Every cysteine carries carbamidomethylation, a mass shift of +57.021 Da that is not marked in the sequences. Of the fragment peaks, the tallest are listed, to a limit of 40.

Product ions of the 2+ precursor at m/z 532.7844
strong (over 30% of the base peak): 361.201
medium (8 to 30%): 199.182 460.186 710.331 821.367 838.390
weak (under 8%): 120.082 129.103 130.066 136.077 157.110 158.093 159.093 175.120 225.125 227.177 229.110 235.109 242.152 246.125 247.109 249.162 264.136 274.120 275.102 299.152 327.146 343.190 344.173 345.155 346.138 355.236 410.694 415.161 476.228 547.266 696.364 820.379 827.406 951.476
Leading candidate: LLQYADWR
Posterior probability: 0.99
Modified residues: none
Chemical formula: C50H73N13O13
Mass error: +8.6 ppm
Explained intensity: 84%
Bonds covered: 7 of 7
Protein match: 1-aminocyclopropane-1-carboxylate synthase-like protein 1 (ACCS, Q96QU6)
Residues: 129-136
Precursor neutral mass: 1063.554 Da
Residues the ladder does not order: none
Annotation: 136.077 Y immonium, 157.110 y1-H2O, 158.093 y1-NH3, 159.093 W immonium, 175.120 y1, 199.182 a2, 227.177 b2, 235.109 internal YA, 242.152 internal LQ, 343.190 y2-H2O, 344.173 y2-NH3, 355.236 b3, 361.201 y2, 410.694 y6-H2O^2, 476.228 y3, 547.266 y4, 710.331 y5, 820.379 y6-H2O, 821.367 y6-NH3, 838.390 y6, 951.476 y7

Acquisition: Organism of origin: Homo sapiens. MS/MS fragmentation: HCD.